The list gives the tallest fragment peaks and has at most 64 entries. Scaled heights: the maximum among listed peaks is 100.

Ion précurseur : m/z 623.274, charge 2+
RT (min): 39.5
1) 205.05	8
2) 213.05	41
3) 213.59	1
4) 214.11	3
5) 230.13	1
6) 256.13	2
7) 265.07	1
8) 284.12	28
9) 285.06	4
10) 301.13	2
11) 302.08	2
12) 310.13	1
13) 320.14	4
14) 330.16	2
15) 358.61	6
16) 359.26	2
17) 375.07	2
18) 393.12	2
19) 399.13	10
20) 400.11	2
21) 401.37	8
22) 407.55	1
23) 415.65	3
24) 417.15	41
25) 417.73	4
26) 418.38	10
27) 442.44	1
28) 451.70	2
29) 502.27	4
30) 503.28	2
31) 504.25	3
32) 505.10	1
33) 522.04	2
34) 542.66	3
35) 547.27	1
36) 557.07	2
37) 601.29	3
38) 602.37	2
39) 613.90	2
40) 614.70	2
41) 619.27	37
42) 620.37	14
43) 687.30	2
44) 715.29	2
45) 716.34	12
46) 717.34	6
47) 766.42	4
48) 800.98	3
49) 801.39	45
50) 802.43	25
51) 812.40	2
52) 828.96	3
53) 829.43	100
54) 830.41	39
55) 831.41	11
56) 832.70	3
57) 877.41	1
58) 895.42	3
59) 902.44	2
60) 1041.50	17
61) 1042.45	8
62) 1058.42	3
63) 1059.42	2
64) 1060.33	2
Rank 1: SMREDPLPDAD
Confidence: 0.99
Chemical formula: C50H80N14O21S; Intensity explained: 62%; Termini: one end was not made by the enzyme
Identified fragments:
y2: 205.05
y3: 320.14
b3: 375.07
y4-H2O: 399.13
y4-H2O+i: 400.11
y4: 417.15
b4: 504.25
b5-H2O: 601.29
b5: 619.27
b5+i: 620.37
b6: 716.34
b6+i: 717.34
a7: 801.39
b7: 829.43
b7+i: 830.41
b9: 1041.50
b9+i: 1042.45

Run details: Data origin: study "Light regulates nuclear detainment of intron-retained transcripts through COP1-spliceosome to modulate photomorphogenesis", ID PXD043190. Sample source (organism): Arabidopsis thaliana. Enzyme used for proteolysis: trypsin. MS2 spectra: HCD, acquired on Orbitrap Fusion. Fragments were measured at unit resolution, so match them within 0.5 m/z.